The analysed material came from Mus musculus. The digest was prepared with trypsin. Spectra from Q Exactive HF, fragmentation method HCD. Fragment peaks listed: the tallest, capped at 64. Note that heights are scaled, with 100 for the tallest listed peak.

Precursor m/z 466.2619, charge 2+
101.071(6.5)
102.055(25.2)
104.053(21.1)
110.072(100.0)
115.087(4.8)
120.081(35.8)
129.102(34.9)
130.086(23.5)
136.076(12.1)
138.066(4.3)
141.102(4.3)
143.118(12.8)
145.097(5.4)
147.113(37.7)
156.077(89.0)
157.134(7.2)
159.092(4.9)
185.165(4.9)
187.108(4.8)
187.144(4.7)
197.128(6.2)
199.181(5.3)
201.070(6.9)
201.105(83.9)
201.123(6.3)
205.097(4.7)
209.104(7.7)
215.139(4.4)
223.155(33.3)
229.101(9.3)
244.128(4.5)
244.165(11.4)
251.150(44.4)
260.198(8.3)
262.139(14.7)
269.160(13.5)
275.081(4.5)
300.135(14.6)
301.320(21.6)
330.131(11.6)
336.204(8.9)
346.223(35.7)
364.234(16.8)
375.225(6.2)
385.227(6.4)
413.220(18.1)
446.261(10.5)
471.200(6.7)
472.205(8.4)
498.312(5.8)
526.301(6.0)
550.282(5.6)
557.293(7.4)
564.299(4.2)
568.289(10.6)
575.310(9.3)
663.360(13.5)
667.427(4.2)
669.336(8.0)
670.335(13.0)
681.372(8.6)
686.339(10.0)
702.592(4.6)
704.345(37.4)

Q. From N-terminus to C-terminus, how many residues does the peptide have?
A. Number of residues: 8.

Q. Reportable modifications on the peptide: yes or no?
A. No modification to report.

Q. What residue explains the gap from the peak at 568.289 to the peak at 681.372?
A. The spacing of 113.083 matches leucine or isoleucine (L/I), whose residue mass is 113.084.

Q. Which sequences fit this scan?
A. HLLPCVIH
Estimated confidence: fairly high, 95%

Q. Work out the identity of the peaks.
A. 156.077 y1 | 269.160 y2 | 568.289 y5 | 681.372 y6 | 251.150 b2 | 364.234 b3 | 564.299 b5 | 663.360 b6 | 138.066 y1-H2O | 346.223 b3-H2O | 223.155 a2 | 300.135 internal PCV | 413.220 internal LPCV | 110.072 H immonium

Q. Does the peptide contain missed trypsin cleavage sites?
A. Missed sites: 0.